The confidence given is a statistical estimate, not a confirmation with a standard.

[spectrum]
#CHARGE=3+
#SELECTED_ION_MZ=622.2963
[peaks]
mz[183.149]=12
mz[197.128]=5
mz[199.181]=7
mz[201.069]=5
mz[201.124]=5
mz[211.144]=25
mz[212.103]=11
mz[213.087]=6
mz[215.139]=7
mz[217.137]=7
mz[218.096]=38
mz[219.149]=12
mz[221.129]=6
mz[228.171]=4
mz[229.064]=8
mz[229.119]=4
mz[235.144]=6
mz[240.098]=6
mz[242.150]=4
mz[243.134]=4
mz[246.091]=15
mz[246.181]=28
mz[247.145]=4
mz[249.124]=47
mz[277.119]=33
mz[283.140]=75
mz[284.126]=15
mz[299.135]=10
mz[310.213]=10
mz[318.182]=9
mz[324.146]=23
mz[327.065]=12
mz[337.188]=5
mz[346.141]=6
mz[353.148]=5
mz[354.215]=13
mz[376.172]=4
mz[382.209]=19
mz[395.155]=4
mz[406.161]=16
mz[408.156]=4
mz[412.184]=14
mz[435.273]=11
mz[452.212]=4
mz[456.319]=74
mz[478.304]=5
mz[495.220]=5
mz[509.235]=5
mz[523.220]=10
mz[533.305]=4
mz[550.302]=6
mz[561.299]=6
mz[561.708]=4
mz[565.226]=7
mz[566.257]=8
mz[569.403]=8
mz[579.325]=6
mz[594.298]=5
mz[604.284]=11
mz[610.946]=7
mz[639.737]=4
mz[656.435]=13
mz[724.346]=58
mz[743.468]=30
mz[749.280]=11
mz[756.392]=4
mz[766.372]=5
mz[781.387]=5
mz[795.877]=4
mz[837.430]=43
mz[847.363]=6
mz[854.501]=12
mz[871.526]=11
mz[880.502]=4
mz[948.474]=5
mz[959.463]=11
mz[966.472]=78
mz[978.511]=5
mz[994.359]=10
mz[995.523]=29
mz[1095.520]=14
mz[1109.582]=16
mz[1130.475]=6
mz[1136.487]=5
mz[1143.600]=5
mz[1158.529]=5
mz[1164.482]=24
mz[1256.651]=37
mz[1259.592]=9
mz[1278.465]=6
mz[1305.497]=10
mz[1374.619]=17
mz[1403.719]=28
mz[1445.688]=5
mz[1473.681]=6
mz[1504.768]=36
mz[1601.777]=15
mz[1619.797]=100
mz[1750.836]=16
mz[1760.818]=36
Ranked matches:
#1 NMDTFFTDQSSIPLVK plus a sodium ion in place of a proton (+21.982 Da), site not determined (confidence 90%)
Species: Saccharomyces cerevisiae
Precursor neutral mass: 1863.867 Da
Fragment ions: {"218.096": "a2", "228.171": "y2-H2O", "229.064": "b2-NH3", "246.091": "b2", "246.181": "y2", "310.213": "int. PLV", "456.319": "y4", "569.403": "y5", "656.435": "y6", "743.468": "y7", "854.501": "y8-NH3", "871.526": "y8", "994.359": "b8", "1109.582": "y10", "1256.651": "y11", "1278.465": "b11-H2O", "1403.719": "y12", "1504.768": "y13", "1601.777": "y14-H2O", "1619.797": "y14", "1750.836": "y15"}

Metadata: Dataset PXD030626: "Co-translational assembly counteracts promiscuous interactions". Derived from Saccharomyces cerevisiae. Sample details: material: affinity pull-down eluate. Proteolysis: trypsin. Instrument used: Orbitrap Fusion Lumos. Peaks come from MaxQuant's processed lists, in which most multiply charged fragments are given as 1+.